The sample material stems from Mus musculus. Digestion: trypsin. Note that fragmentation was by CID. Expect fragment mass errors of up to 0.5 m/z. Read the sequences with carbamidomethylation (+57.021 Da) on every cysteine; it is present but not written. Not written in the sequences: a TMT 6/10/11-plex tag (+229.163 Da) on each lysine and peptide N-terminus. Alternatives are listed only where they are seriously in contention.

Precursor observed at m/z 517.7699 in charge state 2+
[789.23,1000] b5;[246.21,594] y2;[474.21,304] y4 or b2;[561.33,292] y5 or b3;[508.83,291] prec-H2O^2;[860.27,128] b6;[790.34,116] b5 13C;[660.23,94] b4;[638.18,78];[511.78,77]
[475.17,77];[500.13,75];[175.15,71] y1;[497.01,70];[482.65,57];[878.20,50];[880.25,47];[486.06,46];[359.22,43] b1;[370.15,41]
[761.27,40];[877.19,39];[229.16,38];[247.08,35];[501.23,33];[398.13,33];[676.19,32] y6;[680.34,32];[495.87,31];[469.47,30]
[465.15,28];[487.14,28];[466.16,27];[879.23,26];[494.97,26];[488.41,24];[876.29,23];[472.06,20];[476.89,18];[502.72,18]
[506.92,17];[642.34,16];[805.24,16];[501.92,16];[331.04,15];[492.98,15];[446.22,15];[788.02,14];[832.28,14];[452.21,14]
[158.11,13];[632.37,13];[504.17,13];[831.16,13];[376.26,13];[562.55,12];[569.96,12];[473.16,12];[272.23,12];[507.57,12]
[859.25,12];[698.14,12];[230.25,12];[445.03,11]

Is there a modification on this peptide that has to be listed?
None.

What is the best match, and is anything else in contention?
{"EDSVEAR": "very likely"}

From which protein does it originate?
Chromogranin-A (Chga, P26339), residues 412 to 418.

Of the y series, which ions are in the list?
y1, y2 and y6.

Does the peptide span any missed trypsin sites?
No.

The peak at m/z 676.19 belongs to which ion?
For m/z 676.19, the assignment is y6: the last 6 residues (DSVEAR), charge 1+.